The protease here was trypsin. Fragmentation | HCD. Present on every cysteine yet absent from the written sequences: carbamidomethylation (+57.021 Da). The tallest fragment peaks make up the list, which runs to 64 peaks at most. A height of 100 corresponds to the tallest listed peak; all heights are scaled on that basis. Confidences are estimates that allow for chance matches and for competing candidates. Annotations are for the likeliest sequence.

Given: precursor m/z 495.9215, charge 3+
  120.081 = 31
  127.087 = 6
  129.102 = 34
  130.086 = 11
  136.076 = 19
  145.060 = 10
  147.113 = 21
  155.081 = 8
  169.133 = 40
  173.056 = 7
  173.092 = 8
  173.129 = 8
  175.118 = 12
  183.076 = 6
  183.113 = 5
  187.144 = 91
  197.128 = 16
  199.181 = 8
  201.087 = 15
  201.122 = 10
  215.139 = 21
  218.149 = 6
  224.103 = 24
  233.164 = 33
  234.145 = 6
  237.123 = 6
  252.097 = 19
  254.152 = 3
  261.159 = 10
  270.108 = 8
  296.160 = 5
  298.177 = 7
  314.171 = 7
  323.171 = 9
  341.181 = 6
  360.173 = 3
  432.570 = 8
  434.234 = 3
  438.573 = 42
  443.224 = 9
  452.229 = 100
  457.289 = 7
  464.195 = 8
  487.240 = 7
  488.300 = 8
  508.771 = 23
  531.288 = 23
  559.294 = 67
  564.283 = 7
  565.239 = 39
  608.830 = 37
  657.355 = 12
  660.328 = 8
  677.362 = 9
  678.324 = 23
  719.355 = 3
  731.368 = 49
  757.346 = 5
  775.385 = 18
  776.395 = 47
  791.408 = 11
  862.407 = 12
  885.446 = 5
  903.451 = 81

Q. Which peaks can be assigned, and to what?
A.
* 147.113 = y1
* 234.145 = y2
* 677.362 = y6
* 903.451 = y8
* 452.229 = y8^2
* 508.771 = y9^2
* 559.294 = y10^2
* 608.830 = y11^2
* 657.355 = y12^2
* 438.573 = y12^3
* 173.056 = b2
* 270.108 = b3
* 129.102 = y1-H2O
* 130.086 = y1-NH3
* 660.328 = y6-NH3
* 885.446 = y8-H2O
* 443.224 = y8-H2O^2
* 252.097 = b3-H2O
* 145.060 = a2
* 254.152 = int. GPV
* 298.177 = int. PVT

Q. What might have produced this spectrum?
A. DGPVTIPERESASK
Posterior probability: 0.99